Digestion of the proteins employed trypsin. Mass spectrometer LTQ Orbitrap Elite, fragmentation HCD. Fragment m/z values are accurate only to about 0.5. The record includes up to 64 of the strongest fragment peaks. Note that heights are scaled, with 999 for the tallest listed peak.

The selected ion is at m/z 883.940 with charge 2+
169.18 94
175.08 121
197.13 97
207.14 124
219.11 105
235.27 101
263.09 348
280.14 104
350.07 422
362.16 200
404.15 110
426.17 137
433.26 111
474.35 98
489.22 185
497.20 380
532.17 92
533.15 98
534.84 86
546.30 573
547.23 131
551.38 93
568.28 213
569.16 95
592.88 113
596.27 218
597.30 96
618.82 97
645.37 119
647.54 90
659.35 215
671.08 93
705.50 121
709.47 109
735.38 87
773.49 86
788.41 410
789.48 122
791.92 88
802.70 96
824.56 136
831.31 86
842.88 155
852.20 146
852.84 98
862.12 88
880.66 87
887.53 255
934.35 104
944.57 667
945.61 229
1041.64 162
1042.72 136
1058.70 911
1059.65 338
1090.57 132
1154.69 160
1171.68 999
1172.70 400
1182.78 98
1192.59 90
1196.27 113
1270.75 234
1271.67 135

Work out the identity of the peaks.
175.08 y1; 207.14 a2; 235.27 b2; 350.07 b3; 489.22 y5; 497.20 b4; 546.30 y6; 547.23 y6 iso1; 568.28 a5; 596.27 b5; 597.30 b5 iso1; 659.35 y7; 709.47 b6 or y14²⁺; 788.41 y8; 789.48 y8 iso1; 887.53 y9; 944.57 y10; 945.61 y10 iso1; 1058.70 y11; 1059.65 y11 iso1; 1090.57 b10-H2O; 1154.69 y12-NH3; 1171.68 y12; 1172.70 y12 iso1; 1270.75 y13; 1271.67 y13 iso1

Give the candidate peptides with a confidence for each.
AYDM[Oxidation]VLNGVELGGGSIR, near certain, 99%

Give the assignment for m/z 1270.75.
The ion y13 accounts for m/z 1270.75: the last 13 residues (VLNGVELGGGSIR), charge 1+.

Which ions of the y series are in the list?
y1, y5, y6, y7, y8, y9, y10, y11, y12 and y13.